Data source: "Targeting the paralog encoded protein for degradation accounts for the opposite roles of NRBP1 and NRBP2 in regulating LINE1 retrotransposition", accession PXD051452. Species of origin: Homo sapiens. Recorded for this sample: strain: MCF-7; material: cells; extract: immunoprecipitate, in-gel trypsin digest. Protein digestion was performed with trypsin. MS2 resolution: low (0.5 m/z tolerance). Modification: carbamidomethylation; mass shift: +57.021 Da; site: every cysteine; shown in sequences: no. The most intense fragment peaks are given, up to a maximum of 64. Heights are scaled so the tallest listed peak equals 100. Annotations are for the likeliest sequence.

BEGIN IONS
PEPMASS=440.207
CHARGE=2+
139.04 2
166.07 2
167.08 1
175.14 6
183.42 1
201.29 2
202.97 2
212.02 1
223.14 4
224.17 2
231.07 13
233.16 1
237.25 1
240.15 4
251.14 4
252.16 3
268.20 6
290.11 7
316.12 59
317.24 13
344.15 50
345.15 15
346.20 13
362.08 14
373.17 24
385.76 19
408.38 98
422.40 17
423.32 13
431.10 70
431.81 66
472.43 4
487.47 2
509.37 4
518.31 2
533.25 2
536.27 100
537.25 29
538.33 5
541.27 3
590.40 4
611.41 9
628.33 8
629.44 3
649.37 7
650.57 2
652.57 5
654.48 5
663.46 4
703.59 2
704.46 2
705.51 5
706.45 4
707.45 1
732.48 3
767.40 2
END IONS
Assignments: 175.14: y1 | 231.07: b2 | 290.11: y2 | 316.12: a3 | 344.15: b3 | 431.10: parent-H2O(2+) | 518.31: y4-H2O | 536.27: y4 | 537.25: y4 M+1 | 590.40: b5 | 649.37: y5
Possible identities:
#1 [+42.0106]-MGLVM[+15.9949]DR 0.90
PTMs: acetylation on the N-terminus and oxidation on M5 | Explained intensity: 46% | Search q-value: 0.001 | Source protein: Heterogeneous nuclear ribonucleoprotein M (HNRNPM, P52272) | Taxon: Homo sapiens | Order taken from the database: M1-G2, V4-M5